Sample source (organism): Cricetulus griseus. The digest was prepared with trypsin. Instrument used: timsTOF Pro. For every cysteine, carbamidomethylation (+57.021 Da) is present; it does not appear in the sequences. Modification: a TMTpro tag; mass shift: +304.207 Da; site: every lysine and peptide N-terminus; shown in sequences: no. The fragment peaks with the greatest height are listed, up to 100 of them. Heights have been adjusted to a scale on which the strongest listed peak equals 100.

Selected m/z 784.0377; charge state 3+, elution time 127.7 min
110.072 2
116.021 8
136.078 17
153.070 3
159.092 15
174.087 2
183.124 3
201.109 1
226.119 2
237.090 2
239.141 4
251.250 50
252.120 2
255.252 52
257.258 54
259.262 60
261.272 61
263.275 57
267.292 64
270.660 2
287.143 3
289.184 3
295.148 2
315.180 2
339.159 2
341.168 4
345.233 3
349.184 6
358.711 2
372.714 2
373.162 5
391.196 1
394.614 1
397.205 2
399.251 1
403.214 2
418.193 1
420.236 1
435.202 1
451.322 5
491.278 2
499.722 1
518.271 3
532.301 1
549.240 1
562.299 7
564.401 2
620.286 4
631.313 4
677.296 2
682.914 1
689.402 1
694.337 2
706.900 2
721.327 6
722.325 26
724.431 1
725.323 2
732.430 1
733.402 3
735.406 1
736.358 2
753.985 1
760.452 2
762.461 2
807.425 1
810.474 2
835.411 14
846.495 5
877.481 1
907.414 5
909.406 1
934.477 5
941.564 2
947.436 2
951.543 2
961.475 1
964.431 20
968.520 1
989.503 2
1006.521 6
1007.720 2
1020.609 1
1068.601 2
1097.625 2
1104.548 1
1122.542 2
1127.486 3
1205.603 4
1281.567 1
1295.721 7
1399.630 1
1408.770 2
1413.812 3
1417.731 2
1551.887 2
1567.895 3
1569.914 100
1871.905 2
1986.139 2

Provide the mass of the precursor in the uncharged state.
By the relation M = (m/z − 1.00728) × 3, M is 2349.091 Da.

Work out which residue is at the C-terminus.
Arginine (R).

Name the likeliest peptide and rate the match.
PCCIVTSTYGWTANMER
Probability: 99%

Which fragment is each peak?
136.078 → imm Y
159.092 → imm W
435.202 → y(3)
549.240 → y(4)
562.299 → b(2)
620.286 → y(5)
694.337 → a(3)
721.327 → y(6)
722.325 → b(3)
835.411 → b(4)
907.414 → y(7)
934.477 → b(5)
964.431 → y(8)
1104.548 → b(7)-H2O
1122.542 → b(7)
1127.486 → y(9)
1205.603 → b(8)-H2O

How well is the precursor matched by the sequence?
Calc. m/z 784.0365, error +1.5 ppm.